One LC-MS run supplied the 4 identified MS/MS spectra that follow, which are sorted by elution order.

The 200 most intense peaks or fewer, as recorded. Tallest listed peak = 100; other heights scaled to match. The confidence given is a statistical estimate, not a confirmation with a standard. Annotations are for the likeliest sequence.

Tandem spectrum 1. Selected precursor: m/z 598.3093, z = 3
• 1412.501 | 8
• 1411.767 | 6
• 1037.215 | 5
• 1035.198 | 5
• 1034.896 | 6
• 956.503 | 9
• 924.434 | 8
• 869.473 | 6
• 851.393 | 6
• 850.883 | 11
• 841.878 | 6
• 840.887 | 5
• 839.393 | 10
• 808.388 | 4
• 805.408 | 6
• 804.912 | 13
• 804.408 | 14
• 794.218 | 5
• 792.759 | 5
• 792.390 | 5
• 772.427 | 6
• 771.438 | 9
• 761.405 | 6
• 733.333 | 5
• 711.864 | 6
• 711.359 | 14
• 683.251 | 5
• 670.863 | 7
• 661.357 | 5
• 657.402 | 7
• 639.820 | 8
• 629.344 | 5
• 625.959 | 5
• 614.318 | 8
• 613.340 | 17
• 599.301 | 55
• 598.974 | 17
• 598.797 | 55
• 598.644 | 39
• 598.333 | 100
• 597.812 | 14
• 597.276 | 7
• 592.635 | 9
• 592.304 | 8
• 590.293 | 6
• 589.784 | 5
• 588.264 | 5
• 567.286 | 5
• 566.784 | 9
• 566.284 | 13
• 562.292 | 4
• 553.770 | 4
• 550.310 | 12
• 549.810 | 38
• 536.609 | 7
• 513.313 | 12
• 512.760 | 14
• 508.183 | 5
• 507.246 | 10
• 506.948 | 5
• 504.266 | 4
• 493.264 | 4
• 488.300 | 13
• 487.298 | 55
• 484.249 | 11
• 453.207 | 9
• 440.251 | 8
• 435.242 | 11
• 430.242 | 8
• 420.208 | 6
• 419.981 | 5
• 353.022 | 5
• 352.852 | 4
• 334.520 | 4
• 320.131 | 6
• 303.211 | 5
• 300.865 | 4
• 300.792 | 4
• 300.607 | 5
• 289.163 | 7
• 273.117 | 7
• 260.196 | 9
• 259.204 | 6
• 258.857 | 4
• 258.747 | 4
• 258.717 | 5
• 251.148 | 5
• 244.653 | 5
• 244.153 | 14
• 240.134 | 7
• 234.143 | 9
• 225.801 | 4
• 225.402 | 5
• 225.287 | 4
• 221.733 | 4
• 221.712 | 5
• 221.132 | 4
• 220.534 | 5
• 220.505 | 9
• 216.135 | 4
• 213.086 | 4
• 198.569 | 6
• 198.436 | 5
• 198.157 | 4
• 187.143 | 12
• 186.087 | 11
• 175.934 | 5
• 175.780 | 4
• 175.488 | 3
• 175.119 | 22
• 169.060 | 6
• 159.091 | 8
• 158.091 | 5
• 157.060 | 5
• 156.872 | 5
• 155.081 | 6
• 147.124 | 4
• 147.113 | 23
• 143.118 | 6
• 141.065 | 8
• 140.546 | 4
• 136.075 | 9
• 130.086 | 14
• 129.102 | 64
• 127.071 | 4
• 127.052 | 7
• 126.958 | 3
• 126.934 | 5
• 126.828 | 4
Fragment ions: y(4) = 487.298 | y(1) = 175.119 | y(4)^2 = 244.153 | y(4) iso1 = 488.300 | b(5) = 566.284 | y(8)^2 = 435.242 | y(9)-NH3^2 = 484.249 | parent-H2O^3 iso1 = 592.635 | b(4) = 453.207 | y(11)^2 = 614.318 | b(8) = 924.434 | parent-H2O^3 = 592.304 | y(6) = 657.402 | y(12)^2 = 670.863 | y(7) = 772.427 | y(8) = 869.473 | b(5) iso1 = 567.286 | y(1)-NH3 = 158.091 | y(2) = 303.211 | b(11)-H2O^2 = 588.264 | b(7)-NH3 = 792.390 | y(4)^2 iso1 = 244.653 | y(13)^3 = 493.264
Possible identities:
  SDLHIKDDPDGIPSKR 99%
Modifications: none | Matched intensity: 19% | Protein match: Zinc finger MIZ domain-containing protein 1 (ZMIZ1, Q9ULJ6)

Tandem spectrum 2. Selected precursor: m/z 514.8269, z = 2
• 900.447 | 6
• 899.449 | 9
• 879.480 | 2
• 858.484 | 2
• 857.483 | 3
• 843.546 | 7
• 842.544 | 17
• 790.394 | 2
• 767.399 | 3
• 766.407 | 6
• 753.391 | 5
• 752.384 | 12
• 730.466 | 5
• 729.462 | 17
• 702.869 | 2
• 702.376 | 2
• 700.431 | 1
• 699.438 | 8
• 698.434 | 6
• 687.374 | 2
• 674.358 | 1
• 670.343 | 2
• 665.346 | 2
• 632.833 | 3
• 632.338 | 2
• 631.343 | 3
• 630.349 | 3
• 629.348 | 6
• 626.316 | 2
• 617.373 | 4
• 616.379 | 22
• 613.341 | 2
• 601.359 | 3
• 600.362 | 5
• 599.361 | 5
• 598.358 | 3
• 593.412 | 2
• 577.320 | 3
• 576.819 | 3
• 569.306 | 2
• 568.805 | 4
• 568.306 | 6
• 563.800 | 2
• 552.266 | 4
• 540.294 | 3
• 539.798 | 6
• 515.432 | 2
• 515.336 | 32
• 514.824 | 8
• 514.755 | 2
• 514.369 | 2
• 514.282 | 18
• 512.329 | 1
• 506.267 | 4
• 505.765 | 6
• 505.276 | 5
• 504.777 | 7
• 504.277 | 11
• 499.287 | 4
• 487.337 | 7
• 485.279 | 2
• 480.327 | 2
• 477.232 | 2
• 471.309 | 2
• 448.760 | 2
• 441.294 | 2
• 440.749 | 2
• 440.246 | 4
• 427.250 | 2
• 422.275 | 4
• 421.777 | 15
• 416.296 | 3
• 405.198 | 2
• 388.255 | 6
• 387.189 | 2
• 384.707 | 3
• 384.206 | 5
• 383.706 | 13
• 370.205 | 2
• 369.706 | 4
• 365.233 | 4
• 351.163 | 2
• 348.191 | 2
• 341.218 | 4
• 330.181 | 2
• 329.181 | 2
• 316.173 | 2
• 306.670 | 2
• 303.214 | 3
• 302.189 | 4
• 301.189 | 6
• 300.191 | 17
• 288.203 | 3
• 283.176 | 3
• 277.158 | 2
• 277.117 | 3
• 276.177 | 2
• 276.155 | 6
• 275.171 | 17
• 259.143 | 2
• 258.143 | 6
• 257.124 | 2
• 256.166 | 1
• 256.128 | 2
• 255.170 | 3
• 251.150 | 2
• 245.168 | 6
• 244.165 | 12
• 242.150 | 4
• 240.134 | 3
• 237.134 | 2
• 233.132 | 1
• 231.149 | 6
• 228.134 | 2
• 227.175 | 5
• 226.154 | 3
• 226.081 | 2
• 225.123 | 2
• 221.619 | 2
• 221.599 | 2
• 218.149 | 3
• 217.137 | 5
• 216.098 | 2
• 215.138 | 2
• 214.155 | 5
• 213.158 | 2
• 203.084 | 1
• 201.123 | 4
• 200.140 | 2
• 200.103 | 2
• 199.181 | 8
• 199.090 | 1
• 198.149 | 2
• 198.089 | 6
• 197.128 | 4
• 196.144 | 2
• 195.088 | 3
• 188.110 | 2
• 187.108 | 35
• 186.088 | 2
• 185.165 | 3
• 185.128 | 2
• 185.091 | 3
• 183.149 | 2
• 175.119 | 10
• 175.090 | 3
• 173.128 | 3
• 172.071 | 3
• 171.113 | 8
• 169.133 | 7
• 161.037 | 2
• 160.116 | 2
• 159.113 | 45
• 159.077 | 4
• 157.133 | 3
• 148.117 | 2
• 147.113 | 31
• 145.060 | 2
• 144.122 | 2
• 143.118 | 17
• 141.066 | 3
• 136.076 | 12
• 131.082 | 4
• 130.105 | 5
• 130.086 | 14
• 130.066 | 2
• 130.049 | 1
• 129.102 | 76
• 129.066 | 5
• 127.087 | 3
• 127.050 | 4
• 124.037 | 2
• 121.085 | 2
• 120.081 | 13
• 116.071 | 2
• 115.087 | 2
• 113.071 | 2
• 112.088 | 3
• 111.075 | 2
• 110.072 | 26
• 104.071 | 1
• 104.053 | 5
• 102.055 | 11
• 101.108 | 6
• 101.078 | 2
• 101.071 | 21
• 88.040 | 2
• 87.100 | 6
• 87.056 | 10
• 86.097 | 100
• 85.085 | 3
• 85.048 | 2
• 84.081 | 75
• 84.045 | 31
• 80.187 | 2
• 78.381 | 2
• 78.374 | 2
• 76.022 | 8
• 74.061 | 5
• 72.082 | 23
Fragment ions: immonium L/I = 86.097 | y(1)-H2O = 129.102 | immonium K-NH3 = 84.081 | a(2) = 159.113 | b(2) = 187.108 | y(1) = 147.113 | immonium E-H2O = 84.045 | immonium V = 72.082 | y(5) = 616.379 | b(3) = 300.191 | y(6) = 729.462 | y(7) = 842.544 | y(7)^2 = 421.777 | y(1)-NH3 = 130.086 | immonium E = 102.055 | parent^2 = 514.824 | y(4) = 487.337 | y(7) iso1 = 843.546 | immonium K = 101.108 | immonium L/I iso1 = 87.100 | y(6) iso1 = 730.466 | y(7)^2 iso1 = 422.275 | y(6)^2 = 365.233 | immonium K-NH3 iso1 = 85.085 | y(2) = 303.214 | immonium R-NH3 = 112.088 | y(3) = 416.296 | b(2) iso1 = 188.110 | y(1) iso1 = 148.117 | a(2) iso1 = 160.116 | immonium E-H2O iso1 = 85.048 | y(8)^2 = 471.309
Possible identities:
  SVLLEAIRK 99%
Modifications: none | Matched intensity: 46% | Protein match: Actin-binding protein WASF1 (WASF1, Q92558)
Likely interfering peptide: KFSIFEEK [z=2] - y(2) = 276.155 | y(3) = 405.198 | y(4) = 552.266 | y(5) = 665.346 | y(6) = 752.384 | y(7) = 899.449

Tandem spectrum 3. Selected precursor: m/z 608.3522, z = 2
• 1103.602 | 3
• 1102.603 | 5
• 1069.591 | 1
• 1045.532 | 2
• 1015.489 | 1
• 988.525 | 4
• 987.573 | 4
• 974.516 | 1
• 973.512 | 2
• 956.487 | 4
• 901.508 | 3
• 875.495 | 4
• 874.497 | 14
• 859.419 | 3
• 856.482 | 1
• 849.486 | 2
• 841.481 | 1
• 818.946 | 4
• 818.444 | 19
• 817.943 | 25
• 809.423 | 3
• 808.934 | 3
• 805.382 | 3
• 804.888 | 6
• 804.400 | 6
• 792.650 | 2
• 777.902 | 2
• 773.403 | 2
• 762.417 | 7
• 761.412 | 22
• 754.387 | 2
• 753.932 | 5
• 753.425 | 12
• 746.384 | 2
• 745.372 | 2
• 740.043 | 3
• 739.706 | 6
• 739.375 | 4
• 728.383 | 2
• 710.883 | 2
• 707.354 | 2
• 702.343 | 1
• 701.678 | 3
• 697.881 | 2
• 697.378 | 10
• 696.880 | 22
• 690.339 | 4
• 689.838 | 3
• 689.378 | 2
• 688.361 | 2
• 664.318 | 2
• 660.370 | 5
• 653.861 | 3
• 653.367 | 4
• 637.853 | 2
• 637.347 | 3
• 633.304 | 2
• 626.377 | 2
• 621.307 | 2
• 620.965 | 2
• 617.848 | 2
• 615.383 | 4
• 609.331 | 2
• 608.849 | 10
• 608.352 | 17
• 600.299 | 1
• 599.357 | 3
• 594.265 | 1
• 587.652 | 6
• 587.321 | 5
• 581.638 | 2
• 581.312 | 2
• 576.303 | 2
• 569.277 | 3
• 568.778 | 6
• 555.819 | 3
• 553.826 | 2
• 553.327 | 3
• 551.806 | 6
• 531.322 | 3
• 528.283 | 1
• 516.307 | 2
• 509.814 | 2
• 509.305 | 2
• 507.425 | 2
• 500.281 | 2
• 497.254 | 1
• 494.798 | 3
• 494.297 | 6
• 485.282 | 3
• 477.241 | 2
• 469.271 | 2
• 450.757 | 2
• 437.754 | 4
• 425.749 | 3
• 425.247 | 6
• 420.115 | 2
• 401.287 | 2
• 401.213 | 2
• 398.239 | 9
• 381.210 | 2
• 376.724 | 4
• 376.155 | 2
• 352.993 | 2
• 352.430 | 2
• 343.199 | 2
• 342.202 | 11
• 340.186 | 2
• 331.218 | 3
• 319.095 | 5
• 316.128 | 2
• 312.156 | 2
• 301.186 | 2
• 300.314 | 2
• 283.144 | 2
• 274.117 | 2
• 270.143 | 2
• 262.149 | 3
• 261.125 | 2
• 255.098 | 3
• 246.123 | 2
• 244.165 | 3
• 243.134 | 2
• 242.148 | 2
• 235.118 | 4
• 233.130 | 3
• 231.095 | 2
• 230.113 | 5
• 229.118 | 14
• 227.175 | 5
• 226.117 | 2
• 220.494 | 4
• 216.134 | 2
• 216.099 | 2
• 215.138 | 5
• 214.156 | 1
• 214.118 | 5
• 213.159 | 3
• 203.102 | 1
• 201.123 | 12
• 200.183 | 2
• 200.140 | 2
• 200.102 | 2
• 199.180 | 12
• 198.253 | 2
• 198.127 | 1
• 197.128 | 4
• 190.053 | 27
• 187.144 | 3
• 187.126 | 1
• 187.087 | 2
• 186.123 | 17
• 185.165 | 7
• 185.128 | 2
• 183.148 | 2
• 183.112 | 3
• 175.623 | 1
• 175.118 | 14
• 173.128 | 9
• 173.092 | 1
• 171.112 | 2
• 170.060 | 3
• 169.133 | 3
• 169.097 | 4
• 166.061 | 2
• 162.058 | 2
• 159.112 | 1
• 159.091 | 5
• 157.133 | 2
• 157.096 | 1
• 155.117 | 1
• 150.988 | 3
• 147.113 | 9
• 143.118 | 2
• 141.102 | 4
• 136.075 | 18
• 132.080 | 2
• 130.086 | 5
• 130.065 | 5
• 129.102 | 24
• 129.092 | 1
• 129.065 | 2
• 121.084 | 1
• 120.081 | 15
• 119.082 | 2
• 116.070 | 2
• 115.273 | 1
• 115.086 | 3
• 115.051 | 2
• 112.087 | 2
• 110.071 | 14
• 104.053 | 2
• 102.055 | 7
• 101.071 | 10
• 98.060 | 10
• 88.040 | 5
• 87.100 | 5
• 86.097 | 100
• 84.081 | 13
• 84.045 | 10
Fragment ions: immonium L/I = 86.097 | y(1)-H2O = 129.102 | y(6) = 761.412 | parent^2 = 608.352 | y(7) = 874.497 | b(2) = 229.118 | immonium K-NH3 = 84.081 | a(2) = 201.123 | b(3) = 342.202 | immonium E-H2O = 84.045 | parent^2 iso1 = 608.849 | y(1) = 147.113 | immonium E = 102.055 | y(6) iso1 = 762.417 | y(8)^2 = 494.297 | y(9)^2 = 551.806 | y(5) = 660.370 | immonium D = 88.040 | y(9) = 1102.603 | immonium L/I iso1 = 87.100 | y(1)-NH3 = 130.086 | y(8) = 987.573 | y(7) iso1 = 875.495 | y(7)^2 = 437.754 | y(8)-H2O^2 = 485.282 | y(4) = 531.322 | y(9) iso1 = 1103.602 | y(8)^2 iso1 = 494.798 | y(6)^2 = 381.210 | b(8)-NH3^2 = 469.271 | int(TELR) = 500.281 | y(3)-NH3 = 401.213 | immonium R-NH3 = 112.087 | b(9) = 1069.591 | y(7)-H2O = 856.482
Possible identities:
  IDILTELRDK 99%
Modifications: none | Matched intensity: 35% | Protein match: Kinesin-like protein KIF2A (KIF2A, O00139)

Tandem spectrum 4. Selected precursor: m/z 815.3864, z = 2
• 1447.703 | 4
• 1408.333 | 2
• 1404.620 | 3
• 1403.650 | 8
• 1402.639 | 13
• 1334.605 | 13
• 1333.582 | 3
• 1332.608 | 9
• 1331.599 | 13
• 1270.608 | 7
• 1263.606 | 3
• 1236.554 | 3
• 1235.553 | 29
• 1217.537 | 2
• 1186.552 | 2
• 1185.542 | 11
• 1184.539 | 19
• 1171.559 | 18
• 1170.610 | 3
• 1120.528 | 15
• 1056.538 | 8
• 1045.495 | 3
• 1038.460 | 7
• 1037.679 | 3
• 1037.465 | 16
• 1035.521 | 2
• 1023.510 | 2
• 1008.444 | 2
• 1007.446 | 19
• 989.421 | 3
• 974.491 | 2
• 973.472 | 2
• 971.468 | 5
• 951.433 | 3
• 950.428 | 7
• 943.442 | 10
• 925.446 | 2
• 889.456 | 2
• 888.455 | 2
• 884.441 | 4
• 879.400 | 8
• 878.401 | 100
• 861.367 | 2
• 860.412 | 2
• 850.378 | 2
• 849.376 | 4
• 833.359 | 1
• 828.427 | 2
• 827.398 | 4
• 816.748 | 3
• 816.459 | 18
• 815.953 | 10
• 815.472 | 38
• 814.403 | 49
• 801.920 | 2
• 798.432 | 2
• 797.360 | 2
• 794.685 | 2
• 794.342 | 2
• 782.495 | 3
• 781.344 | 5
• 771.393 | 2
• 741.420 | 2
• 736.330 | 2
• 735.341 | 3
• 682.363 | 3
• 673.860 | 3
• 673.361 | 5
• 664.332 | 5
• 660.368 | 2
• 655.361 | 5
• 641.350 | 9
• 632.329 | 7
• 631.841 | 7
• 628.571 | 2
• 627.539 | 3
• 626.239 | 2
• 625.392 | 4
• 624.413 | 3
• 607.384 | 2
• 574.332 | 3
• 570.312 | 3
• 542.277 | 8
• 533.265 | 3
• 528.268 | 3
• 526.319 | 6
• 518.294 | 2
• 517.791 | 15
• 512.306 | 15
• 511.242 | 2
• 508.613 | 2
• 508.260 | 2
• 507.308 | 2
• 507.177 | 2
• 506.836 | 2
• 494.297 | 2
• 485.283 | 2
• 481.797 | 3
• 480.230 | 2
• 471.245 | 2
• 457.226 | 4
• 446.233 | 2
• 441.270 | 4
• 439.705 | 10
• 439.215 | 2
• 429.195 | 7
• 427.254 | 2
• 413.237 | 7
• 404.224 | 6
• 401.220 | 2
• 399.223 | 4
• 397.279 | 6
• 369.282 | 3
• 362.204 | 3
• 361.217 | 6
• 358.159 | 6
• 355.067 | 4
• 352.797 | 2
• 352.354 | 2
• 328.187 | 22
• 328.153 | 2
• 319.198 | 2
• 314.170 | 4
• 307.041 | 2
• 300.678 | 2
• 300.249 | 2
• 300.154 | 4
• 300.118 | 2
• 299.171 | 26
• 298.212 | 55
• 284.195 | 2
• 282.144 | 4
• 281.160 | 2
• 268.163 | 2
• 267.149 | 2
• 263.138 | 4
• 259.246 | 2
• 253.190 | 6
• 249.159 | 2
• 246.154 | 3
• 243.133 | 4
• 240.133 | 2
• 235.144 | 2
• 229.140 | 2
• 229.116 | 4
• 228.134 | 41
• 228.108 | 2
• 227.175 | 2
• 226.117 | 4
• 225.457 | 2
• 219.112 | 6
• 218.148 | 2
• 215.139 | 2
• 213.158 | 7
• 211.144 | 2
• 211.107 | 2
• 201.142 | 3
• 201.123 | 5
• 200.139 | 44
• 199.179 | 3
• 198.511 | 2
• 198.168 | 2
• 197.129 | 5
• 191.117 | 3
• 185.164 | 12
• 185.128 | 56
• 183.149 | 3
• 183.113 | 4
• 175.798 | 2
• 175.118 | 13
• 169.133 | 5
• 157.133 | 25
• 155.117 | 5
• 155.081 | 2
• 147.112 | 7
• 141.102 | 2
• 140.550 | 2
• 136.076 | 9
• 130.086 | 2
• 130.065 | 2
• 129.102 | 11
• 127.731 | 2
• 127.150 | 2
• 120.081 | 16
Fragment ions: b(8)-NH3 = 878.401 | a(2) = 200.139 | b(2) = 228.134 | b(3) = 299.171 | y(11) = 1184.539 | y(10) = 1037.465 | immonium F = 120.081 | y(12) = 1331.599 | y(1) = 175.118 | y(13) = 1402.639 | y(11) iso1 = 1185.542 | y(12) iso1 = 1332.608 | b(8)-NH3 iso1 = 879.400 | y(13) iso1 = 1403.650 | y(10) iso1 = 1038.460 | y(9) = 950.428 | y(6) = 632.329 | y(4) = 404.224 | y(8) = 849.376 | b(3)-NH3 = 282.144 | y(2) = 246.154 | y(7) = 735.341 | y(5) = 533.265 | a(2) iso1 = 201.142 | y(9) iso1 = 951.433 | b(2)-NH3 = 211.107 | b(2) iso1 = 229.140 | b(3)-H2O = 281.160 | b(4) = 446.233 | y(11) iso2 = 1186.552 | y(8) iso1 = 850.378
Possible identities:
  NIAFFSTNCVEGTAR 99%
Modifications: none | Matched intensity: 32% | Protein match: Sodium/potassium-transporting ATPase subunit alpha-1 (ATP1A1, P05023)

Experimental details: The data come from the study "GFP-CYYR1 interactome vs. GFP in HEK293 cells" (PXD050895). Organism: Homo sapiens. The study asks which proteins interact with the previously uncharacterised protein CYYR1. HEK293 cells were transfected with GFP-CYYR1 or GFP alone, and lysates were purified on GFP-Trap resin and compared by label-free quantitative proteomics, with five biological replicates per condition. GFP-Trap pull-down from transfected HEK293 lysates, on-bead trypsin/LysC digestion, C18 StageTip desalting; nanoLC (50 cm C18, 91 min gradient) on Q Exactive HF-X, data-dependent top-20 HCD, label-free quantification. Recorded for this sample: strain: HEK293; material: cell lysate; extract: GFP-Trap affinity pull-down. Protein cleavage by trypsin. Measured on Q Exactive HF-X (HCD).